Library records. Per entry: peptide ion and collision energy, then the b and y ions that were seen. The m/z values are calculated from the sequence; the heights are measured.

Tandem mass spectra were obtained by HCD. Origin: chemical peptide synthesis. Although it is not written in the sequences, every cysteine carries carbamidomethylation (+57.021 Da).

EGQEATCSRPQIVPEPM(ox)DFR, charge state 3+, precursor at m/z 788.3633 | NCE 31
175.119; I=100 = y1
187.071; I=26 = b2
219.111; I=2 = y3^2
315.130; I=35 = b3
322.187; I=85 = y2
341.155; I=28 = y5^2
437.214; I=4 = y3
444.173; I=10 = b4
454.203; I=24 = y7^2
503.737; I=2 = y8^2
515.210; I=5 = b5
560.279; I=4 = y9^2
672.834; I=4 = y11^2
681.302; I=31 = y5
728.846; I=2 = b13^2
794.401; I=17 = y13^2
890.420; I=1 = b16^2
907.398; I=71 = y7
1006.466; I=7 = y8
1024.980; I=7 = y17^2
1119.550; I=2 = y9
1344.662; I=2 = y11
1357.616; I=4 = b12

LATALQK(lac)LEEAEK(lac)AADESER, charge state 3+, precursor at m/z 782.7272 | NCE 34
175.119; I=56 = y1
185.128; I=61 = b2
286.176; I=9 = b3
357.213; I=20 = b4
391.194; I=27 = y3
399.740; I=7 = b7^2
489.230; I=7 = y8^2
520.236; I=61 = y4
598.356; I=11 = b6
635.263; I=47 = y5
706.300; I=98 = y6
777.337; I=100 = y7
798.472; I=20 = b7
911.556; I=13 = b8
977.453; I=30 = y8
1106.496; I=19 = y9
1177.533; I=9 = y10

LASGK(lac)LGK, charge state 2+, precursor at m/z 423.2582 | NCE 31
147.113; I=15 = y1
185.128; I=45 = b2
204.134; I=11 = y2
272.160; I=4 = b3
317.218; I=14 = y3
331.198; I=5 = y6^2
366.716; I=1 = y7^2
517.334; I=3 = y4
529.298; I=3 = b5
574.356; I=14 = y5
642.382; I=1 = b6
661.388; I=100 = y6
699.404; I=1 = b7
732.425; I=56 = y7

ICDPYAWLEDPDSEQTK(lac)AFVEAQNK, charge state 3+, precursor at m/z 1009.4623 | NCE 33
147.113; I=97 = y1
261.156; I=81 = y2
389.214; I=29 = y3
460.251; I=88 = y4
589.294; I=86 = y5
688.362; I=78 = y6
835.431; I=73 = y7
906.468; I=100 = y8
1106.584; I=45 = y9
1207.632; I=64 = y10

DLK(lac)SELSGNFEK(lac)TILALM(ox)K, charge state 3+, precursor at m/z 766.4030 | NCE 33
147.113; I=42 = y1
229.118; I=45 = b2
294.148; I=79 = y2
407.232; I=41 = y3
429.234; I=100 = b3
478.269; I=85 = y4
516.266; I=16 = b4
591.353; I=85 = y5
645.309; I=16 = b5
704.438; I=37 = y6
805.485; I=73 = y7
1005.601; I=45 = y8
1134.644; I=20 = y9

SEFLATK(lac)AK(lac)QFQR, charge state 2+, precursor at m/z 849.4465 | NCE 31
175.119; I=3 = y1
217.082; I=10 = b2
303.178; I=4 = y2
364.150; I=11 = b3
425.233; I=3 = y6^2
450.246; I=1 = y3
477.234; I=2 = b4
525.291; I=1 = y7^2
548.271; I=7 = b5
575.814; I=1 = y8^2
578.305; I=1 = y4
649.319; I=3 = b6
698.361; I=1 = b11^2
778.421; I=3 = y5
849.435; I=100 = b7
849.458; I=100 = y6
1049.574; I=7 = y7
1150.621; I=14 = y8
1221.659; I=4 = y9

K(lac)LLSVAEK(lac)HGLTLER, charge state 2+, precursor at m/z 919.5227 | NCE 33
175.119; I=52 = y1
304.162; I=7 = y2
314.207; I=65 = b2
427.292; I=43 = b3
518.293; I=16 = y4
631.377; I=6 = y5
688.399; I=54 = y6
706.381; I=10 = y12^2
762.923; I=24 = y13^2
819.465; I=11 = y14^2
825.458; I=61 = y7
1025.574; I=47 = y8
1154.616; I=51 = y9
1207.668; I=11 = b10
1225.654; I=100 = y10
1324.722; I=49 = y11
1411.754; I=82 = y12
1524.838; I=57 = y13

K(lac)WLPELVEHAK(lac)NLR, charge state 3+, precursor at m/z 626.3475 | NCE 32
175.119; I=25 = y1
288.203; I=4 = y2
387.203; I=40 = b2
500.287; I=30 = b3
519.788; I=2 = y8^2
576.330; I=30 = y9^2
602.362; I=19 = y4
640.852; I=9 = y10^2
673.399; I=12 = y5
689.378; I=100 = y11^2
745.920; I=56 = y12^2
810.458; I=26 = y6
838.960; I=11 = y13^2
1038.569; I=7 = y8
1280.696; I=1 = y10

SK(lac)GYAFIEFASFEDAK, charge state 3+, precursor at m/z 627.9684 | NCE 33
147.113; I=21 = y1
218.150; I=35 = y2
288.155; I=16 = b2
333.177; I=31 = y3
345.177; I=13 = b3
420.219; I=3 = b7^2
462.219; I=26 = y4
508.240; I=9 = b4
579.277; I=26 = b5
609.288; I=42 = y5
696.320; I=100 = y6
726.346; I=45 = b6
767.357; I=72 = y7
769.364; I=4 = y13^2
839.430; I=11 = b7
914.425; I=59 = y8
968.472; I=18 = b8
1043.468; I=35 = y9

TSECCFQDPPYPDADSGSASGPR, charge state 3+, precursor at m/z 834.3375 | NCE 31
165.100; I=2 = y3^2
175.119; I=39 = y1
189.087; I=13 = b2
272.172; I=9 = y2
318.130; I=13 = b3
329.193; I=10 = y3
416.225; I=5 = y4
478.160; I=7 = b4
487.262; I=7 = y5
558.749; I=80 = y12^2
574.294; I=4 = y6
631.316; I=20 = y7
638.191; I=13 = b5
640.281; I=13 = y13^2
688.807; I=8 = y14^2
718.348; I=52 = y8
737.334; I=72 = y15^2
785.259; I=11 = b6
833.375; I=19 = y9
904.412; I=33 = y10
913.318; I=1 = b7
1019.439; I=26 = y11
1028.345; I=29 = b8
1116.492; I=100 = y12
1125.398; I=1 = b9
1279.555; I=5 = y13
1376.608; I=19 = y14
1385.514; I=15 = b11
1473.661; I=3 = y15
1588.687; I=1 = y16